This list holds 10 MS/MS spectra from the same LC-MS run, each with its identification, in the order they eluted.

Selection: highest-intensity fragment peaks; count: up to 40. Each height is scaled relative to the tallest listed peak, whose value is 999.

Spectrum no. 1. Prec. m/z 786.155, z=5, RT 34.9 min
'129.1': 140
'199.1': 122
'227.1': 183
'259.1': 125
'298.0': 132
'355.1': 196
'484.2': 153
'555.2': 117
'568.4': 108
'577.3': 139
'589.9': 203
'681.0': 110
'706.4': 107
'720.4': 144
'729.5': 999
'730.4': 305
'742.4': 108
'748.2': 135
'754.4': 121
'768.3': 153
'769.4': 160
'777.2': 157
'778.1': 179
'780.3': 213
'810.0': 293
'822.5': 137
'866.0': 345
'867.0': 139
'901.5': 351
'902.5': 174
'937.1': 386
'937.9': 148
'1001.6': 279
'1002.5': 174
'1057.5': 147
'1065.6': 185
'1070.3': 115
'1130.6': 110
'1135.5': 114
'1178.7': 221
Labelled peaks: 748.2: y7; 1135.5: y10 +EEE; 568.4: y10(2+); 681.0: y12(2+) +PK; 729.5: y13(2+) +P; 822.5: y15(2+) +GE; 866.0: y16(2+) +S; 901.5: y17(2+) +A; 937.1: y18(2+) +A; 1001.6: y19(2+) +E; 1065.6: y20(2+) +Q; 1178.7: y22(2+) +PE; 810.0: y23(3+) +A; 1070.3: b10; 129.1: y1-H2O; 298.0: b3-H2O
Putative peptide: EGEEEKPAEATEEAAPEQEAASGEPPKEEEGAKEESK 0.90
Modifications: none
Calculated mass: 3925.7349 Da
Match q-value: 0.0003

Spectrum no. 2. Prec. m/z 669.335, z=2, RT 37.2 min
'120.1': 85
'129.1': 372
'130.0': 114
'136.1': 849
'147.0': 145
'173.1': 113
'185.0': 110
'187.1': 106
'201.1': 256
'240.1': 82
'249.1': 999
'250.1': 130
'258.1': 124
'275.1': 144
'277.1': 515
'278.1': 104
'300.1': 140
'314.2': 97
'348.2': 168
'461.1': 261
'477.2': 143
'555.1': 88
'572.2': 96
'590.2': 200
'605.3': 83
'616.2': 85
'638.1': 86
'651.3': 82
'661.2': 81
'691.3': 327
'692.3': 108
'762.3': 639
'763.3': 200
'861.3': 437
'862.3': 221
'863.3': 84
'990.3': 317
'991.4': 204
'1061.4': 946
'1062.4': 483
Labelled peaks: 147.0: y1 +K; 275.1: y2 +Q; 461.1: y4 +GE; 590.2: y5 +E; 691.3: y6 +T; 762.3: y7 +A; 861.3: y8 +V; 990.3: y9 +E; 1061.4: y10 +A; 277.1: b2 +YL; 348.2: b3 +A; 477.2: b4 +E; 129.1: y1-H2O; 258.1: y2-NH3; 572.2: y5-H2O; 249.1: a2; 692.3: y6 M+1; 763.3: y7 M+1; 862.3: y8 M+1; 991.4: y9 M+1; 1062.4: y10 M+1
Putative peptide: YLAEVATEGEQK 0.99
Modifications: none
Calculated mass: 1336.6511 Da
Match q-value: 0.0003

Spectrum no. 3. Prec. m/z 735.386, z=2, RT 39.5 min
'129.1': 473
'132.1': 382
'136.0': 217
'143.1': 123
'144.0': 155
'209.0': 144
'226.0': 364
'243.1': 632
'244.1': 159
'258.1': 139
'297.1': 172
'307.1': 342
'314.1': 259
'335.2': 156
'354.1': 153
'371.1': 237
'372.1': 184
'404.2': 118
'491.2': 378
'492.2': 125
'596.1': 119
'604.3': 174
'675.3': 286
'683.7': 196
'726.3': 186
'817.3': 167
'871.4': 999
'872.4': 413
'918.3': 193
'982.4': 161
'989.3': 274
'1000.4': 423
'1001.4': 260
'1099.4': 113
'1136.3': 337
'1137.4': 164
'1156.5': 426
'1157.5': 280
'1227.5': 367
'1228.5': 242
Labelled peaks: 404.2: y3 +QEK; 491.2: y4 +S; 604.3: y5 +L; 675.3: y6 +A; 871.4: y8 +PV; 1000.4: y9 +E; 1099.4: y10 +V; 1156.5: y11 +G; 1227.5: y12 +A; 243.1: b2 +NQ; 314.1: b3 +A; 371.1: b4 +G; 129.1: y1-H2O; 258.1: y2-H2O; 982.4: y9-H2O; 226.0: b2-NH3; 297.1: b3-NH3; 354.1: b4-NH3; 726.3: p-H2O(2+); 492.2: y4 M+1; 872.4: y8 M+1; 1001.4: y9 M+1; 1157.5: y11 M+1; 1228.5: y12 M+1
Putative peptide: NQAGVEPVALSQEK 0.99
Modifications: none
Calculated mass: 1468.7522 Da
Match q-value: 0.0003

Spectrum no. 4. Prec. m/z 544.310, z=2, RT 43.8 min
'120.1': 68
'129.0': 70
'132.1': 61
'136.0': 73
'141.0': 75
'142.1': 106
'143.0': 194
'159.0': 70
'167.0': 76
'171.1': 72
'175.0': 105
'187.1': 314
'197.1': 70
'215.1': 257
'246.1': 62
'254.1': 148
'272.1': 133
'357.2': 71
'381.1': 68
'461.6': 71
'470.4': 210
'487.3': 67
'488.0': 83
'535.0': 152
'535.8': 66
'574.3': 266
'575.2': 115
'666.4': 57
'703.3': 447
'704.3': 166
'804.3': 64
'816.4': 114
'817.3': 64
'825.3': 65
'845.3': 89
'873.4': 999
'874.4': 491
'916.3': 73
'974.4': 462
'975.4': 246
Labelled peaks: 175.0: y1 +R; 246.1: y2 +A; 487.3: y4 +QL; 574.3: y5 +S; 703.3: y6 +E; 816.4: y7 +L; 873.4: y8 +G; 974.4: y9 +T; 488.0: y9(2+); 215.1: b2 +IT; 272.1: b3 +G; 197.1: b2-H2O; 254.1: b3-H2O; 825.3: b8-NH3; 187.1: a2; 357.2: a4; 535.0: p-H2O(2+); 575.2: y5 M+1; 704.3: y6 M+1; 817.3: y7 M+1; 874.4: y8 M+1; 975.4: y9 M+1
Putative peptide: ITGLESQLAR 0.99
Modifications: none
Calculated mass: 1086.6033 Da
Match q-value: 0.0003

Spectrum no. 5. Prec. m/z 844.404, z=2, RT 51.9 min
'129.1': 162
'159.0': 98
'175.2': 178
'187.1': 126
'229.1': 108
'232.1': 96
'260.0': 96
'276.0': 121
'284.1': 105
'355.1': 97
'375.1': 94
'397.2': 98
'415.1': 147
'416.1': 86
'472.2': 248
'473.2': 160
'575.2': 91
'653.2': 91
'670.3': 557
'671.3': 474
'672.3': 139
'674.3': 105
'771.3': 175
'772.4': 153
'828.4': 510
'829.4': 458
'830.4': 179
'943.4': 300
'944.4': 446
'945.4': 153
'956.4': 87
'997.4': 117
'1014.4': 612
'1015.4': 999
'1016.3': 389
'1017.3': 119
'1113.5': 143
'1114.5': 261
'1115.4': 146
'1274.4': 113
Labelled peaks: 175.2: y1 +R; 375.1: y3 +TV; 472.2: y4 +P; 670.3: y6 +PT; 771.3: y7 +T; 828.4: y8 +G; 943.4: y9 +D; 1014.4: y10 +A; 1113.5: y11 +V; 187.1: b2 +AD; 415.1: b4 +LD; 575.2: b5 +C[Carbamidomethyl]; 674.3: b6 +V; 1115.4: b11; 653.2: y6-NH3; 997.4: y10-NH3; 397.2: b4-H2O; 159.0: a2
Putative peptide: ADLDC[Carbamidomethyl]VADGTPTPTVR 0.99
Modifications: carbamidomethylation on C5
Calculated mass: 1686.7883 Da
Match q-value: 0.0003

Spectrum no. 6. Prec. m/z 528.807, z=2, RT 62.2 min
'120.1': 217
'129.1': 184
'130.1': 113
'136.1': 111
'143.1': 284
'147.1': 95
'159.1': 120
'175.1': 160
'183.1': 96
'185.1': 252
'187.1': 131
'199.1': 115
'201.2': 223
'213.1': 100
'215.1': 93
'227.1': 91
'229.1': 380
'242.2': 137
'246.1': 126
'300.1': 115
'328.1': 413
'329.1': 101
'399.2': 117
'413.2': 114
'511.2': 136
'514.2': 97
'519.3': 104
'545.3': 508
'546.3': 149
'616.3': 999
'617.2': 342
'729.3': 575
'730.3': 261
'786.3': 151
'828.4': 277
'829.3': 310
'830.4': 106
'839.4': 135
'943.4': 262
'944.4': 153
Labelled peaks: 175.1: y1 +R; 246.1: y2 +A; 545.3: y5 +GLE; 616.3: y6 +A; 729.3: y7 +I; 828.4: y8 +V; 943.4: y9 +D; 229.1: b2 +ID; 328.1: b3 +V; 201.2: a2; 300.1: a3; 413.2: a4; 546.3: y5 M+1; 617.2: y6 M+1; 730.3: y7 M+1; 944.4: y9 M+1
Putative peptide: IDVIAGLEAR 0.99
Modifications: none
Calculated mass: 1055.5975 Da
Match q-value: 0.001

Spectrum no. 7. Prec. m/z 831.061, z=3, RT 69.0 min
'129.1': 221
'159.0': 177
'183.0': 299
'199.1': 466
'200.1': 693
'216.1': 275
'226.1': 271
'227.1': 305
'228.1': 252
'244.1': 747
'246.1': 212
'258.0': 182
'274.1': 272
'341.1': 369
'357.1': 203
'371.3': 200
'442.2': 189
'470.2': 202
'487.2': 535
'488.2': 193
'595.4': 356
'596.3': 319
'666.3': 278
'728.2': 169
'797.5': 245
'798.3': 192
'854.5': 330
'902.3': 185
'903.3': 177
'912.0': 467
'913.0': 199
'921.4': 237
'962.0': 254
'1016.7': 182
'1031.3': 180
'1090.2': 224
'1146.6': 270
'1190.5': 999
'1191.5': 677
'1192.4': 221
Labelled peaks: 244.1: y2 +PK; 912.0: y15(2+); 1090.2: y18(2+) +EQV; 1146.6: y19(2+) +L; 200.1: b2 +AQ; 442.2: b4 +LE; 129.1: y1-H2O; 226.1: y2-H2O; 227.1: y2-NH3; 1016.7: y17-H2O(2+); 183.0: b2-NH3; 159.0: imm(W)
Putative peptide: AQLEQVWEESDGLDKNEFEPK 0.90
Modifications: none
Calculated mass: 2490.1551 Da
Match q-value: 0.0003

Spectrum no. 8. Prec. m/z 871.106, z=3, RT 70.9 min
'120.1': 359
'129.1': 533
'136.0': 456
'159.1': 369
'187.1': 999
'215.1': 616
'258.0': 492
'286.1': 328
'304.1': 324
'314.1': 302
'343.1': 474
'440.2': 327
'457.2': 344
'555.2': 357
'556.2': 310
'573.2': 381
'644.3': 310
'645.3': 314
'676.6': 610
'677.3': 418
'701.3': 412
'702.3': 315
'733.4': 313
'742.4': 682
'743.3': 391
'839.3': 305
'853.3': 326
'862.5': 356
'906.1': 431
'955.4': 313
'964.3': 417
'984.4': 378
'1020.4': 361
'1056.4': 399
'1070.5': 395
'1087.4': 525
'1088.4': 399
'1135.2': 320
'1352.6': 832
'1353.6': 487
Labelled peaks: 645.3: y5; 742.4: y6 +P; 984.4: y8 +IE; 1352.6: y12; 676.6: y12(2+); 733.4: y13(2+) +L; 862.5: y15(2+) +EE; 906.1: y16(2+) +S; 1020.4: y18(2+) +LD; 1070.5: y19(2+) +T; 1135.2: y20(2+) +E; 215.1: b2 +DV; 343.1: b3 +Q; 573.2: b5 +ET; 129.1: y1-H2O; 555.2: b5-H2O; 187.1: a2; 743.3: y6 M+1; 1353.6: y12 M+1
Putative peptide: DVQETLDSEELPAAEIEPLKEQK 0.99
Modifications: none
Calculated mass: 2610.2912 Da
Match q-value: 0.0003

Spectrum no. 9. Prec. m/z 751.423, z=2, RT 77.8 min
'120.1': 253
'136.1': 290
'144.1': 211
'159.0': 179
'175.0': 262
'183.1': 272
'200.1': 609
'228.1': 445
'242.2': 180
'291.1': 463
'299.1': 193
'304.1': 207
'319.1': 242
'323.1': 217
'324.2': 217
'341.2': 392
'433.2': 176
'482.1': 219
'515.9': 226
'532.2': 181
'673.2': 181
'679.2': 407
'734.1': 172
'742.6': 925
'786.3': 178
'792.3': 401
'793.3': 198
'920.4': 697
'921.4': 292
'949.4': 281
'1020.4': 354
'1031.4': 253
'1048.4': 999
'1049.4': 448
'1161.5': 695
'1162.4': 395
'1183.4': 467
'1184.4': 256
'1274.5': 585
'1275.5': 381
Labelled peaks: 175.0: y1 +R; 304.1: y2 +E; 433.2: y3 +E; 532.2: y4 +V; 679.2: y5 +F; 792.3: y6 +L; 920.4: y7 +Q; 1048.4: y8 +Q; 1161.5: y9 +L; 1274.5: y10 +L; 228.1: b2 +QV; 341.2: b3 +L; 1031.4: y8-NH3; 323.1: b3-H2O; 200.1: a2; 742.6: p-H2O(2+); 120.1: imm(F); 793.3: y6 M+1; 921.4: y7 M+1; 1049.4: y8 M+1; 1162.4: y9 M+1; 1275.5: y10 M+1
Putative peptide: QVLLQQLFVEER 0.99
Modifications: none
Calculated mass: 1500.8300 Da
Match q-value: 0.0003

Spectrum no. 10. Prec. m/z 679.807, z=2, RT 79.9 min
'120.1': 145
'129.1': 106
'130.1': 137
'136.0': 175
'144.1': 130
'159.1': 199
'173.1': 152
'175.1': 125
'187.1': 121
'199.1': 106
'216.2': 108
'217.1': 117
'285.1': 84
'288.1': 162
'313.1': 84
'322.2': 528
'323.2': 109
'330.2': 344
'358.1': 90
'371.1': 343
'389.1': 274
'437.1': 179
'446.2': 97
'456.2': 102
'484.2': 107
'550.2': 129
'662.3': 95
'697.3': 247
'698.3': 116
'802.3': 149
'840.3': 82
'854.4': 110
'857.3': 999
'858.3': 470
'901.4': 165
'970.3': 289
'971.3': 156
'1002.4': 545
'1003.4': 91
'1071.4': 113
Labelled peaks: 175.1: y1 +R; 322.2: y2 +F; 437.1: y3 +D; 550.2: y4 +I; 697.3: y5 +F; 857.3: y6 +C[Carbamidomethyl]; 970.3: y7 +I; 1071.4: y8 +T; 173.1: b2 +DG; 288.1: b3 +D; 389.1: b4 +T; 662.3: b6 +IC[Carbamidomethyl]; 840.3: y6-NH3; 371.1: b4-H2O; 484.2: b5-H2O; 120.1: imm(F); 698.3: y5 M+1; 858.3: y6 M+1; 971.3: y7 M+1
Putative peptide: DGDTIC[Carbamidomethyl]FIDFR 0.99
Modifications: carbamidomethylation on C6
Calculated mass: 1357.5973 Da
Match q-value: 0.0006

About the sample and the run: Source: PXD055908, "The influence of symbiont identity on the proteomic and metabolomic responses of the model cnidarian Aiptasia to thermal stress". Sample from Exaiptasia diaphana. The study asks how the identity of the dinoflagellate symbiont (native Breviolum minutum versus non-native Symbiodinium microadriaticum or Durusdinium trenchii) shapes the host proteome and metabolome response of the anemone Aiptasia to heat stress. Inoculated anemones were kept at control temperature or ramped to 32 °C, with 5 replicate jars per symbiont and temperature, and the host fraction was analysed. Sample conditions: material: host tissue fraction (symbionts removed). The proteins were cleaved with trypsin. Fragmentation by HCD; spectra measured on Orbitrap Fusion Lumos. Fragment m/z values are accurate only to about 0.5.